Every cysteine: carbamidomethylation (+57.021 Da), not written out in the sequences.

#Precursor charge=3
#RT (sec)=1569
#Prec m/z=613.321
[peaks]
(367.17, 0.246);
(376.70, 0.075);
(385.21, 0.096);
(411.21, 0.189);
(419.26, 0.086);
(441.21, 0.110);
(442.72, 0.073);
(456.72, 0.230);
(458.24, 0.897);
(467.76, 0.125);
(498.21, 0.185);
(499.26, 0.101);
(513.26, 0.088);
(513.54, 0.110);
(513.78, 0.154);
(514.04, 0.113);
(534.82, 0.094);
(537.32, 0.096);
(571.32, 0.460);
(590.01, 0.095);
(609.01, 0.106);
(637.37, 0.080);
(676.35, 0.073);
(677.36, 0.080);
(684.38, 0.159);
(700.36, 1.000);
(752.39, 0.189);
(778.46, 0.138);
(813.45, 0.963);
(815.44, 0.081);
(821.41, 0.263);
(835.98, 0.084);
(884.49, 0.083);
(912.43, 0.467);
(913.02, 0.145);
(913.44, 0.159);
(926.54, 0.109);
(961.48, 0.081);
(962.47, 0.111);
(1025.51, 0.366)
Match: NPKPTVDCIIELPGER
Posterior probability: 0.90
Mods: only the fixed ones; Formula: C79H132N22O26S; Share of listed intensity explained: 60%; Backbone bonds with an ion: 7 of 15; Protein: Hydrolase, NUDIX family (MXAN_2568, Q1D986); Organism: Myxococcus xanthus
Annotation: 700.36 is y6 | 813.45 is y7 | 458.24 is y4 | 912.43 is b8 | 571.32 is y5 | 1025.51 is b9 | 456.72 is b8^2 | 752.39 is b7 | 441.21 is y4-NH3 | 926.54 is y8 | 513.26 is b9^2 | 637.37 is b6 | 376.70 is b7^2

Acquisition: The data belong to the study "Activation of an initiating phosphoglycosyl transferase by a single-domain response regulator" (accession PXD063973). Biological source: Myxococcus xanthus DK 1622. Conditions of this sample: strain: DK1622 background; material: cells. Proteins were digested with trypsin. Instrument: Orbitrap Exploris 480 (fragmentation by HCD).